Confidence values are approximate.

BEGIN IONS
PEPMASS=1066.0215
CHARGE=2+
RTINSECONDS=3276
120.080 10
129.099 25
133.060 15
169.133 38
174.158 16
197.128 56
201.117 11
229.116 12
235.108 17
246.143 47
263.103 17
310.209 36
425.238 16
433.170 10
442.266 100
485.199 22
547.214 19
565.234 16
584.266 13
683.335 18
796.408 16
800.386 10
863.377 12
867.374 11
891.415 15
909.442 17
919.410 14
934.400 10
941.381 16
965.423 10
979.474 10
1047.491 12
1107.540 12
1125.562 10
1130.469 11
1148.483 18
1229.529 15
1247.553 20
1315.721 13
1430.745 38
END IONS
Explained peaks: 133.06 y1; 246.14 y2; 442.27 y4; 263.10 b2; 934.40 b9; 1148.48 b11; 1247.55 b12; 229.12 y2-NH3; 425.24 y4-NH3; 433.17 b4-H2O; 547.21 b5-H2O; 1130.47 b11-H2O; 1229.53 b12-H2O; 235.11 a2; 169.13 internal PV-CO; 197.13 internal PV; 485.20 internal PNSAD; 584.27 internal PNSADV; 120.08 immonium F
Candidate sequences:
- DFSTNPNSADVVLNSQPVLN [90%]
Mods: none; Chemical formula: C91H143N25O34; Monoisotopic mass: 2130.0229 Da; Explained intensity: 58%; Bond coverage: 7 of 19; Precursor neutral mass: 2130.028 Da; Residues the ladder does not order: D1-F2, S3-A9, D10-V11, L13-Q16, P17-V18

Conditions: The protein sample was treated with trypsin for digestion.